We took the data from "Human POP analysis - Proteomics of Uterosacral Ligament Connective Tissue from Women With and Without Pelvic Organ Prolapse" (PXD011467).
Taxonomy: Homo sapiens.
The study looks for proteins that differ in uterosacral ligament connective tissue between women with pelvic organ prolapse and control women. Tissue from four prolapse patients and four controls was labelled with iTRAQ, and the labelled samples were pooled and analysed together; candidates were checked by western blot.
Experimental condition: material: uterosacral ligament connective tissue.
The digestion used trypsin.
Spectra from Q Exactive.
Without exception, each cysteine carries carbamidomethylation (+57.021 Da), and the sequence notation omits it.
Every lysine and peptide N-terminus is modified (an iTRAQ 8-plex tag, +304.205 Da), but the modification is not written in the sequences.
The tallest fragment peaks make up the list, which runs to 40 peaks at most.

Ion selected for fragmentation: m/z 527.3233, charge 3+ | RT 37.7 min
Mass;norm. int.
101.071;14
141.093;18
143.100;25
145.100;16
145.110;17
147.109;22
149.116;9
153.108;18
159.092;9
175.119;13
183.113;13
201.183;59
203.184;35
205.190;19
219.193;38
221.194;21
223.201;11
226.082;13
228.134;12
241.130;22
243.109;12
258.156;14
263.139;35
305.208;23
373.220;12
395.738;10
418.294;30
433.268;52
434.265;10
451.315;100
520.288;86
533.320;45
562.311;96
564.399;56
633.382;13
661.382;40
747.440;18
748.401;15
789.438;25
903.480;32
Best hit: QEVQNLIK
Est. probability: 99%
Not ruled out: none found
PTMs: only the fixed ones; Precursor mass error: -4.7 ppm; Cleavages seen: 7 of 7; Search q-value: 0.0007; Species: Homo sapiens
Explained peaks: 101.071 -> Imm-Q, 305.208 -> tag ion, 433.268 -> b1, 451.315 -> y1, 562.311 -> b2, 564.399 -> y2, 633.382 -> a3, 661.382 -> b3, 789.438 -> b4, 903.480 -> b5